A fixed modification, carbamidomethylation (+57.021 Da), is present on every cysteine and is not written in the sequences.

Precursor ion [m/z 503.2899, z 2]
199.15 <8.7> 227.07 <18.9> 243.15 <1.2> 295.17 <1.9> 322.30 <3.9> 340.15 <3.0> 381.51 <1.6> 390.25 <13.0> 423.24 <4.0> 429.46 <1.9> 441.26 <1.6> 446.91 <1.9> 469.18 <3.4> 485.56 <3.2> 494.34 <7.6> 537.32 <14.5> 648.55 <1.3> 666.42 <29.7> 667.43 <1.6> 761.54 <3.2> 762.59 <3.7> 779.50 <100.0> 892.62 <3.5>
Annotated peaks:
y3: 423.24
y4: 537.32
y6: 779.50
y6²⁺: 390.25
y7: 892.62
b2: 227.07
b3: 340.15
b4: 469.18
y6-H2O: 761.54
y6-NH3: 762.59
a2: 199.15
y5 or b6-H2O: 666.42
precursor-H2O²⁺: 494.34
Proposed peptides:
  LLLENTFR (very strong, 99%)
Calculated mass: 1004.5655 Da
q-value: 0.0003
Observed mass: 1004.565 Da
Order not shown by the fragments: T6-R8

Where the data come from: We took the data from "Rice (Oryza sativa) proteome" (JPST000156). Sample source (organism): Oryza sativa. Conditions of this sample: material: undifferentiated cultured cells; extract: tryptic digest. Cleavage enzyme: trypsin. Tandem mass spectra were obtained on LTQ Orbitrap. Fragment masses are of low resolution, good to about 0.5 m/z.